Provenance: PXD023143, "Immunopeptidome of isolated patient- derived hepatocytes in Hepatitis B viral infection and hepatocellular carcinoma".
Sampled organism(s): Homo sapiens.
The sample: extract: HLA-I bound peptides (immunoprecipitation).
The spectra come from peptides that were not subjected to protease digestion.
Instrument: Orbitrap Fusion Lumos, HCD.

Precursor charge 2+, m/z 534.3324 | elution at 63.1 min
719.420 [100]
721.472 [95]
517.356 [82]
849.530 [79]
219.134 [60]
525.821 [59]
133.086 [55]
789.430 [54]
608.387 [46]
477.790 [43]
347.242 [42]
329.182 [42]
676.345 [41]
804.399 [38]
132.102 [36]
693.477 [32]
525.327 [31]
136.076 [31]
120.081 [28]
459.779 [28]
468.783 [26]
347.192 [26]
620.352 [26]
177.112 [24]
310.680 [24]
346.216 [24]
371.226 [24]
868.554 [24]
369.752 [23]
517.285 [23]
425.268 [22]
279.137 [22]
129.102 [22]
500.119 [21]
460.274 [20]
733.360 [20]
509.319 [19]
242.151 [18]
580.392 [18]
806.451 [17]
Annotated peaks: y1 at 132.102, y2 at 219.134, int. IQ at 242.151, y3-H2O at 329.182, y3 at 347.192, b7++ at 425.268, b8-H2O++ at 459.779, y4 at 460.274, b8++ at 468.783, b4 at 509.319, prec-H2O++ at 525.327, prec-NH3++ at 525.821, a5 at 580.392, b5 at 608.387, a6 at 693.477, b6 at 721.472, b7 at 849.530
Potential peptides:
  (-17.03)-QRLKVIQSL (prob. 0.75)
  LRQIPLQSL (prob. 0.25)
Measured neutral mass: 1066.650 Da